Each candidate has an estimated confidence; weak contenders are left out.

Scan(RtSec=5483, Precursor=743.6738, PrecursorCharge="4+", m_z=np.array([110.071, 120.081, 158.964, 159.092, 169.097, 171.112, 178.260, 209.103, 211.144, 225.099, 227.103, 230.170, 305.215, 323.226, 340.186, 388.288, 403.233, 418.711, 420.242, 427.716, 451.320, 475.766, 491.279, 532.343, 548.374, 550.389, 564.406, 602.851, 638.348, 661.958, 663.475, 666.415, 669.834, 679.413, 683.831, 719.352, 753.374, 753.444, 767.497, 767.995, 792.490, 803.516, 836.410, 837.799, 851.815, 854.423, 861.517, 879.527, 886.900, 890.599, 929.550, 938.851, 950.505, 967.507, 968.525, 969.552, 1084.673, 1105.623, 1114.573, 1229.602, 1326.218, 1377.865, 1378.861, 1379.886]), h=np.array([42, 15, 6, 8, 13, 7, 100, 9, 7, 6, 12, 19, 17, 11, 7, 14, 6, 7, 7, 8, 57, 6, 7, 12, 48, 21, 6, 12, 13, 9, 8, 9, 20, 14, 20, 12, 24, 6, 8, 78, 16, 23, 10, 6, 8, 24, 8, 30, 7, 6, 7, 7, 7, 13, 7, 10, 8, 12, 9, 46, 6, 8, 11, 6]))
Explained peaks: y8 2+ 767.995, y1 451.320, b8 1229.602, imm. H 110.071, b4 753.374, b5 854.423, y9 2+ 803.516, y2 550.389, b9 2+ 683.831, whole tag 305.215, imm. F 120.081, internal-AP 169.097, b3 638.348, b6 967.507, b10 2+ 719.352, b5-H2O 836.410, y6 2+ 661.958, b7 1114.573, internal-HA 209.103, y3 663.475, y11 2+ 929.550, b2 491.279, b1 420.242, y5 890.599
ID: (tmtpro)-DAFDTLFDHAPDK(tmtpro)LNLVK(tmtpro) (confidence 99%)
Modifications: a TMTpro tag on the N-terminus, a TMTpro tag on K13 and a TMTpro tag on K18 | Source protein: Beta-parvin (Parvb, Q9ES46) | Residues: 241-258 | Species: Mus musculus | Precursor neutral mass: 2970.666 Da

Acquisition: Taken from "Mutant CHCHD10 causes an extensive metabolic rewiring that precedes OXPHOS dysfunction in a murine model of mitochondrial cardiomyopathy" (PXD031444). The sample was sourced from Mus musculus. Sample conditions: material: heart. The peptides come from proteins digested with trypsin. Acquisition details: instrument Orbitrap Fusion Lumos, fragmentation HCD.